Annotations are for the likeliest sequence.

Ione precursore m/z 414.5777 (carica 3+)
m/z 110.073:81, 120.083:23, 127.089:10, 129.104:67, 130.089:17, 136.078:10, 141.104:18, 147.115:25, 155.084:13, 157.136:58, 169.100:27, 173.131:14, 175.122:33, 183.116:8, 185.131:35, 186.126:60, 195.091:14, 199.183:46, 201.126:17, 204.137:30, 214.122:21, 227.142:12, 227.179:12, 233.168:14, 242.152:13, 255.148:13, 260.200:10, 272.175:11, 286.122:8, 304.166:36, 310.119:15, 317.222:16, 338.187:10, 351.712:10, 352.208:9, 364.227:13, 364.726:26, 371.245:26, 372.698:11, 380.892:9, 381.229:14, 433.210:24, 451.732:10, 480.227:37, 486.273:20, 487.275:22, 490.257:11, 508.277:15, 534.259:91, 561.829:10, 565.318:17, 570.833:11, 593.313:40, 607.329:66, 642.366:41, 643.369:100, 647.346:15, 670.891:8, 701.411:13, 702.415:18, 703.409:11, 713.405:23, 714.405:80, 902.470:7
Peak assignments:
| m/z | ion |
|---|---|
| 110.073 | imm(H) |
| 607.329 | y5 |
| 199.183 | a2 |
| 304.166 | y5(2+) |
| 175.122 | y1 |
| 508.277 | y9(2+) |
| 227.179 | b2 |
| 372.698 | y6(2+) |
| 136.078 | imm(Y) |
| 451.732 | y8(2+) |
Leading candidate: LLISAHPTYAR (99%)
Molecular formula: C57H92N16O15
Precursor mass error: +14.8 ppm
Share of listed intensity explained: 20%
From protein: Rqc2 homolog RqcH (fbnA, A0A1D2KVW8)
Position in protein: 48-58
Measured neutral mass: 1240.711 Da
Stretches of unproven order: S4-A5, P7-A10
Likely interfering peptide: IAGVDVPR (2+), giving b2 185.131, b3 242.152, y2 272.175, y3 371.245, y4 486.273, y6 642.366, y7 713.405

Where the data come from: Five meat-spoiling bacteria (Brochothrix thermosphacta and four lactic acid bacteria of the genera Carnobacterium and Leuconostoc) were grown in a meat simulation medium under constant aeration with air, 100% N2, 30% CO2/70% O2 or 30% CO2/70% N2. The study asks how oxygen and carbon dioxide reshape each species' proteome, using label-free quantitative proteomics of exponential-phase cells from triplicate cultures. Conditions of this sample: material: bacterial cells; medium: meat simulation medium; time: exponential growth phase. Proteolysis: trypsin. Data were collected with HCD fragmentation on Q Exactive HF-X.